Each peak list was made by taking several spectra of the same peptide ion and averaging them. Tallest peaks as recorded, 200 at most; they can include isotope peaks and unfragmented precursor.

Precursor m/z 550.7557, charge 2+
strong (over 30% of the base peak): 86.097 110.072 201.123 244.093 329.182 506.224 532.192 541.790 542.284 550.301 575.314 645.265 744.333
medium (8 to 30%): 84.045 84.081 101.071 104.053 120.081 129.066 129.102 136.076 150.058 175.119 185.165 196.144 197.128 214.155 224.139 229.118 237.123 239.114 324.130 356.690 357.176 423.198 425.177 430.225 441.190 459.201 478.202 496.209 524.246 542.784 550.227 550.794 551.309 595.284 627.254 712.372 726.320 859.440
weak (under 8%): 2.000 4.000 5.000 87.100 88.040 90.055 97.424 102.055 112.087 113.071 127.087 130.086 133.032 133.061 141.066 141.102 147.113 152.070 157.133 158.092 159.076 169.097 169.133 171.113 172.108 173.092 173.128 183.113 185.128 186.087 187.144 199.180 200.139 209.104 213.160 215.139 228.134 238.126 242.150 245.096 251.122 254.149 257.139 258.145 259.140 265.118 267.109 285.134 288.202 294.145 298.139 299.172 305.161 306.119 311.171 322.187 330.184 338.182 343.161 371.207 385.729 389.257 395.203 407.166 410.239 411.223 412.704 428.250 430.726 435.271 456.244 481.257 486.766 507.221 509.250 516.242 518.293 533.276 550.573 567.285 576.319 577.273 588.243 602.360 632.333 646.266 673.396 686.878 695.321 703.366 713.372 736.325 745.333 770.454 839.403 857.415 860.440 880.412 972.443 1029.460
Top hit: AGDIVGEHTAM
Assignment confidence: firm, 99%
Modified residues: none
Formula: C45H73N13O17S
Calculated mass: 1099.4968 Da
Cleavages seen: 9 of 10
Organism: Escherichia coli
Residues whose order the peaks leave open: H8-T9
Assigned peaks:
84.045	imm(E-H2O)
86.097	imm(L/I)
87.100	imm(L/I) iso1
88.040	imm(D)
101.071	a2
102.055	imm(E)
104.053	imm(M)
110.072	imm(H)
129.066	b2
150.058	y1
244.093	b3
245.096	b3 iso1
306.119	GEH-H2O internal
324.130	GEH internal
329.182	a4
330.184	a4 iso1
357.176	b4
423.198	VGEH internal
425.177	GEHT internal
428.250	a5
441.190	y4-H2O
456.244	b5
459.201	y4
588.243	y5
627.254	y6-H2O
645.265	y6
646.266	y6 iso1
726.320	y7-H2O
744.333	y7
745.333	y7 iso1
839.403	y8-H2O
857.415	y8
880.412	b9
972.443	y9
1029.460	y10

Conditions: Source organism: Escherichia coli. Precursor fragmentation: HCD.